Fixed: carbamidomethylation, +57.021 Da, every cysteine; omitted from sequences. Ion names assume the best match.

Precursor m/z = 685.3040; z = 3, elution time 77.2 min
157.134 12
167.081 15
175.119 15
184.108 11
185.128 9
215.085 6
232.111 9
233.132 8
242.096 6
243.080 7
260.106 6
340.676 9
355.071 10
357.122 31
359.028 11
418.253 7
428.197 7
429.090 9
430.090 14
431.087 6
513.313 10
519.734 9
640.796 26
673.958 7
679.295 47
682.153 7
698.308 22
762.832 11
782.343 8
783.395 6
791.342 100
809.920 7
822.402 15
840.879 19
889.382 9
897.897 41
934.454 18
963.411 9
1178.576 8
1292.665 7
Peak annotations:
175.119: y1
232.111: a2
242.096: b2-H2O
243.080: b2-NH3
260.106: b2
340.676: y5^2+
357.122: b3-NH3
418.253: y3
519.734: y8^2+
640.796: y10^2+
679.295: parent-H2O^3+
698.308: y11^2+
762.832: y12^2+
782.343: y13-H2O^2+
791.342: y13^2+
840.879: y14^2+
889.382: y15-NH3^2+
897.897: y15^2+
963.411: y16^2+
Best hit: QMNVGEDLENEDFDSRR [very strong, 99%]
Chemical formula: C82H128N26O34S; Theoretical neutral mass: 2052.8807 Da; Error: +4.6 ppm; Explained intensity: 66%; Bond coverage: 11 of 16; Taxon: Homo sapiens; Precursor neutral mass: 2052.890 Da

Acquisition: Species of origin: Homo sapiens. Sample conditions: strain: HEK293T; material: cells. Digestion protease: trypsin. Precursors were fragmented using HCD.